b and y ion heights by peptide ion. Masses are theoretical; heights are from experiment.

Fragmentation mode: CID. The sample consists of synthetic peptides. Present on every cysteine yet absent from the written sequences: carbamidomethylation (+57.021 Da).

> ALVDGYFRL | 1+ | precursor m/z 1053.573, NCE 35
(399.224, 1) <b4>
(435.271, 1) <y3>
(456.245, 1) <b5>
(598.335, 1) <y4>
(619.309, 1) <b6>
(655.356, 100) <y5>
(766.377, 1) <b7>
(770.383, 2) <y6>
(869.452, 1) <y7>
(922.478, 11) <b8>
(982.536, 1) <y8>

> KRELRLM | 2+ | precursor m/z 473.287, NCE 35
(150.058, 13) <y1>
(263.142, 21) <y2>
(264.169, 3) <b4(2+)>
(285.203, 23) <b2>
(331.189, 9) <y5(2+)>
(342.219, 100) <b5(2+)>
(398.761, 39) <b6(2+)>
(409.239, 87) <y6(2+)>
(414.246, 47) <b3>
(419.243, 15) <y3>
(527.330, 10) <b4>
(532.328, 64) <y4>
(661.370, 59) <y5>
(683.431, 9) <b5>
(796.515, 10) <b6>
(817.471, 7) <y6>

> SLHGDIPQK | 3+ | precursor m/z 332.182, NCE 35
(138.089, 1) <y2(2+)>
(147.113, 2) <y1>
(186.616, 41) <y3(2+)>
(198.106, 1) <b4(2+)>
(201.123, 1) <b2>
(243.158, 2) <y4(2+)>
(255.619, 13) <b5(2+)>
(275.171, 3) <y2>
(300.671, 1) <y5(2+)>
(312.161, 26) <b6(2+)>
(338.182, 1) <b3>
(360.687, 4) <b7(2+)>
(372.224, 100) <y3>
(395.204, 1) <b4>
(397.711, 8) <y7(2+)>
(454.253, 5) <y8(2+)>
(485.308, 2) <y4>
(510.231, 19) <b5>
(600.335, 1) <y5>
(623.315, 12) <b6>
(720.367, 1) <b7>

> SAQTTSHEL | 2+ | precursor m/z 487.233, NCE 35
(159.076, 7) <b2>
(243.121, 5) <y4(2+)>
(261.145, 3) <y2>
(287.135, 11) <b3>
(293.645, 1) <y5(2+)>
(344.169, 1) <y6(2+)>
(357.164, 1) <b7(2+)>
(388.183, 17) <b4>
(398.203, 11) <y3>
(408.198, 100) <y7(2+)>
(421.686, 12) <b8(2+)>
(443.717, 4) <y8(2+)>
(576.262, 2) <b6>
(586.283, 29) <y5>
(687.331, 59) <y6>
(713.321, 6) <b7>
(815.389, 21) <y7>
(842.364, 10) <b8>
(886.427, 1) <y8>

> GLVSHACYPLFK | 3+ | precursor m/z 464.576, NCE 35
(147.113, 1) <y1>
(171.113, 5) <b2>
(204.136, 1) <y3(2+)>
(252.663, 1) <y4(2+)>
(270.181, 2) <b3>
(283.158, 1) <b6(2+)>
(294.181, 3) <y2>
(334.194, 5) <y5(2+)>
(357.213, 1) <b4>
(363.174, 1) <b7(2+)>
(407.265, 1) <y3>
(414.210, 1) <y6(2+)>
(444.705, 4) <b8(2+)>
(449.728, 4) <y7(2+)>
(493.232, 1) <b9(2+)>
(494.272, 1) <b5>
(504.318, 3) <y4>
(518.258, 2) <y8(2+)>
(549.774, 1) <b10(2+)>
(561.774, 17) <y9(2+)>
(565.309, 10) <b6>
(611.308, 100) <y10(2+)>
(623.308, 2) <b11(2+)>
(667.381, 2) <y5>
(667.850, 2) <y11(2+)>
(725.340, 1) <b7>
(827.412, 1) <y6>
(888.403, 1) <b8>
(898.449, 1) <y7>
(1035.508, 1) <y8>
(1098.540, 1) <b10>

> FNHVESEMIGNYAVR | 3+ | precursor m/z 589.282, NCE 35
(173.116, 1) <y3(2+)>
(175.119, 3) <y1>
(200.092, 1) <b3(2+)>
(262.119, 2) <b2>
(274.187, 11) <y2>
(314.148, 1) <b5(2+)>
(340.180, 19) <y6(2+)>
(345.224, 17) <y3>
(396.722, 21) <y7(2+)>
(399.178, 2) <b3>
(422.185, 4) <b7(2+)>
(462.242, 8) <y8(2+)>
(487.705, 29) <b8(2+)>
(498.246, 8) <b4>
(508.288, 19) <y4>
(544.247, 79) <b9(2+)>
(570.279, 60) <y10(2+)>
(622.331, 26) <y5>
(627.289, 6) <b5>
(629.780, 9) <b11(2+)>
(679.352, 100) <y6>
(684.335, 4) <y12(2+)>
(711.311, 21) <b12(2+)>
(714.321, 4) <b6>
(746.830, 24) <b13(2+)>
(792.436, 17) <y7>
(796.364, 16) <b14(2+)>
(809.886, 1) <y14(2+)>
(843.363, 15) <b7>
(923.477, 4) <y8>
(974.404, 27) <b8>
(1052.519, 1) <y9>
(1087.488, 3) <b9>
(1144.509, 2) <b10>
(1258.552, 1) <b11>

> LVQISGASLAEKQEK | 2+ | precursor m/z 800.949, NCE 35
(276.155, 6) <y2>
(341.218, 30) <b3>
(404.214, 8) <y3>
(423.240, 1) <y7(2+)>
(454.302, 13) <b4>
(466.756, 4) <y8(2+)>
(502.275, 1) <y9(2+)>
(532.309, 22) <y4>
(541.334, 6) <b5>
(574.301, 10) <y11(2+)>
(598.356, 4) <b6>
(599.346, 4) <b12(2+)>
(630.843, 13) <y12(2+)>
(661.352, 17) <y5>
(663.375, 3) <b13(2+)>
(669.393, 12) <b7>
(694.873, 87) <y13(2+)>
(727.896, 6) <b14(2+)>
(732.389, 28) <y6>
(744.407, 21) <y14(2+)>
(756.425, 10) <b8>
(845.473, 18) <y7>
(869.509, 6) <b9>
(932.505, 37) <y8>
(940.546, 8) <b10>
(1003.542, 14) <y9>
(1060.563, 62) <y10>
(1069.589, 8) <b11>
(1147.595, 100) <y11>
(1197.684, 5) <b12>
(1260.679, 37) <y12>
(1325.742, 5) <b13>
(1388.738, 7) <y13>
(1454.785, 13) <b14>

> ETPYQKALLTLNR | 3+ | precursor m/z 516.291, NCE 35
(175.119, 4) <y1>
(231.098, 8) <b2>
(252.150, 10) <y4(2+)>
(289.162, 17) <y2>
(308.692, 18) <y5(2+)>
(328.150, 1) <b3>
(365.235, 7) <y6(2+)>
(374.187, 1) <b6(2+)>
(400.753, 13) <y7(2+)>
(402.246, 45) <y3>
(409.706, 6) <b7(2+)>
(464.801, 10) <y8(2+)>
(466.248, 15) <b8(2+)>
(491.214, 4) <b4>
(503.294, 85) <y4>
(522.790, 3) <b9(2+)>
(528.830, 5) <y9(2+)>
(573.314, 10) <b10(2+)>
(610.362, 5) <y10(2+)>
(616.378, 46) <y5>
(619.272, 3) <b5>
(629.856, 3) <b11(2+)>
(658.888, 100) <y11(2+)>
(686.877, 1) <b12(2+)>
(709.412, 2) <y12(2+)>
(729.462, 9) <y6>
(747.367, 1) <b6>
(800.499, 28) <y7>
(818.404, 1) <b7>
(931.488, 2) <b8>
(1044.572, 1) <b9>

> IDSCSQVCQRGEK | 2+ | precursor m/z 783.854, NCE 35
(229.118, 1) <b2>
(276.155, 1) <y2>
(316.150, 1) <b3>
(333.177, 2) <y3>
(438.721, 1) <y7(2+)>
(476.181, 1) <b4>
(489.278, 3) <y4>
(502.751, 1) <y8(2+)>
(546.267, 1) <y9(2+)>
(563.213, 1) <b5>
(617.337, 4) <y5>
(617.769, 4) <b10(2+)>
(626.282, 4) <y10(2+)>
(646.280, 1) <b11(2+)>
(669.798, 100) <y11(2+)>
(691.272, 2) <b6>
(710.801, 2) <b12(2+)>
(727.312, 6) <y12(2+)>
(777.367, 6) <y6>
(790.340, 1) <b7>
(876.436, 8) <y7>
(950.371, 1) <b8>
(1004.494, 3) <y8>
(1078.429, 1) <b9>
(1091.526, 8) <y9>
(1234.530, 3) <b10>
(1251.557, 1) <y10>
(1291.552, 1) <b11>
(1338.589, 1) <y11>
(1420.594, 5) <b12>

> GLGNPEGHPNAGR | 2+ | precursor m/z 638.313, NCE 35
(228.134, 11) <b3>
(232.140, 2) <y2>
(303.178, 7) <y3>
(326.170, 1) <y6(2+)>
(342.177, 12) <b4>
(417.220, 5) <y4>
(419.202, 8) <y8(2+)>
(430.206, 6) <b9(2+)>
(439.230, 5) <b5>
(467.728, 59) <y9(2+)>
(487.228, 6) <b10(2+)>
(514.273, 100) <y5>
(522.747, 8) <b11(2+)>
(524.750, 46) <y10(2+)>
(551.257, 19) <b12(2+)>
(553.260, 67) <y11(2+)>
(568.273, 11) <b6>
(609.802, 17) <y12(2+)>
(625.294, 7) <b7>
(651.332, 18) <y6>
(708.354, 33) <y7>
(762.353, 52) <b8>
(837.396, 7) <y8>
(859.406, 2) <b9>
(934.449, 75) <y9>
(973.449, 6) <b10>
(1044.486, 5) <b11>
(1048.492, 36) <y10>
(1101.507, 3) <b12>
(1105.513, 5) <y11>

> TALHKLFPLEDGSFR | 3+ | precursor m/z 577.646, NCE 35
(173.092, 5) <b2>
(175.119, 1) <y1>
(205.113, 1) <y3(2+)>
(212.121, 1) <b4(2+)>
(233.624, 1) <y4(2+)>
(276.169, 1) <b5(2+)>
(286.176, 3) <b3>
(322.187, 3) <y2>
(332.711, 1) <b6(2+)>
(355.659, 1) <y6(2+)>
(406.245, 14) <b7(2+)>
(409.219, 4) <y3>
(412.201, 2) <y7(2+)>
(423.235, 8) <b4>
(454.771, 16) <b8(2+)>
(460.727, 100) <y8(2+)>
(466.241, 38) <y4>
(511.313, 51) <b9(2+)>
(534.261, 19) <y9(2+)>
(551.330, 5) <b5>
(581.268, 8) <y5>
(590.803, 1) <y10(2+)>
(633.348, 25) <b11(2+)>
(654.851, 35) <y11(2+)>
(661.859, 4) <b12(2+)>
(664.414, 11) <b6>
(710.310, 65) <y6>
(723.380, 79) <y12(2+)>
(778.909, 3) <b14(2+)>
(779.922, 55) <y13(2+)>
(811.482, 49) <b7>
(815.441, 2) <y14(2+)>
(823.394, 17) <y7>
(908.535, 1) <b8>
(920.447, 26) <y8>
(1021.619, 3) <b9>
(1067.516, 4) <y9>
(1150.662, 1) <b10>
(1180.600, 5) <y10>
(1308.695, 1) <y11>
(1445.754, 1) <y12>

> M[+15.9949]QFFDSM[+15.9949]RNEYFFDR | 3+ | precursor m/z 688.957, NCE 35
(219.111, 1) <y3(2+)>
(276.101, 9) <b2>
(290.146, 1) <y2>
(292.645, 1) <y4(2+)>
(374.177, 1) <y5(2+)>
(423.170, 12) <b3>
(437.214, 5) <y3>
(438.698, 1) <y6(2+)>
(495.719, 1) <y7(2+)>
(538.220, 3) <b8(2+)>
(570.238, 4) <b4>
(584.283, 12) <y4>
(595.242, 3) <b9(2+)>
(647.288, 9) <y9(2+)>
(659.763, 13) <b10(2+)>
(741.295, 4) <b11(2+)>
(747.346, 11) <y5>
(748.317, 23) <y11(2+)>
(772.297, 1) <b6>
(821.851, 54) <y12(2+)>
(876.389, 2) <y6>
(888.363, 1) <b13(2+)>
(895.386, 100) <y13(2+)>
(919.332, 1) <b7>
(945.877, 2) <b14(2+)>
(959.415, 5) <y14(2+)>
(990.432, 2) <y7>
(1075.434, 1) <b8>
(1146.533, 1) <y8>
(1189.476, 1) <b9>
(1293.568, 1) <y9>
(1318.519, 1) <b10>
(1481.582, 1) <b11>

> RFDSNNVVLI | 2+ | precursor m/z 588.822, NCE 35
(245.186, 29) <y2>
(304.177, 7) <b2>
(344.254, 9) <y3>
(417.199, 10) <b7(2+)>
(419.204, 1) <b3>
(443.323, 3) <y4>
(466.733, 23) <b8(2+)>
(506.236, 3) <b4>
(523.275, 100) <b9(2+)>
(620.279, 1) <b5>
(671.409, 1) <y6>
(734.322, 3) <b6>
(758.441, 1) <y7>
(833.390, 18) <b7>
(873.468, 1) <y8>
(932.458, 56) <b8>
(1045.542, 6) <b9>